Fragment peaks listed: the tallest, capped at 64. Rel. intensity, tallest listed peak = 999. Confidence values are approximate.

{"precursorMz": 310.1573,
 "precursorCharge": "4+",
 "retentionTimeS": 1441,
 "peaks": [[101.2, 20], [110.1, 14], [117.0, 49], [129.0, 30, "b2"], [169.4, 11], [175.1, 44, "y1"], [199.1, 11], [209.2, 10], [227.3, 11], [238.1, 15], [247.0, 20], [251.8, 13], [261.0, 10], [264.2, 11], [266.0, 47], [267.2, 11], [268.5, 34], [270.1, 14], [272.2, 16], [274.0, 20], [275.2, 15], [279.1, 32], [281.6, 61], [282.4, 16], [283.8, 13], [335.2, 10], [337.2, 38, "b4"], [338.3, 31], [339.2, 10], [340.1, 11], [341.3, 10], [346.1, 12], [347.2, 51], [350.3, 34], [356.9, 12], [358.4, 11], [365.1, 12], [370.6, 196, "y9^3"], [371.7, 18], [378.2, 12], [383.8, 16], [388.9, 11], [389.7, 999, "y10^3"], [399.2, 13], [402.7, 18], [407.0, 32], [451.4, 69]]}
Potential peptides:
1. AGAHPLESHYR (firm)
Calculated monoisotopic mass: 1236.6000 Da
Precursor mass error: +0.1 ppm
Explained intensity: 60%
Cleavages seen: 4 of 10
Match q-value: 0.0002
Species: Homo sapiens
Order taken from the database: A3-H4, P5-Y10

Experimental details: The sample is from Homo sapiens. The study looks for nuclear binding partners of the oncogenic p73 isoform ΔNp73α in keratinocytes transformed by beta-HPV type 38 E6/E7 (38HK). Tandem affinity purification of nuclear extracts from 38HK stably expressing ΔNp73α-TAP was compared with cells expressing the TAP tag alone as a negative control. Sample conditions: strain: 38HK (HPV38 E6/E7-transformed keratinocytes); material: nuclear protein extract; extract: tandem affinity purification (IgG then calmodulin). The protease used was trypsin. Instrument used: LTQ Orbitrap Elite. Fragmentation used: CID. Fragment masses are of low resolution, good to about 0.5 m/z.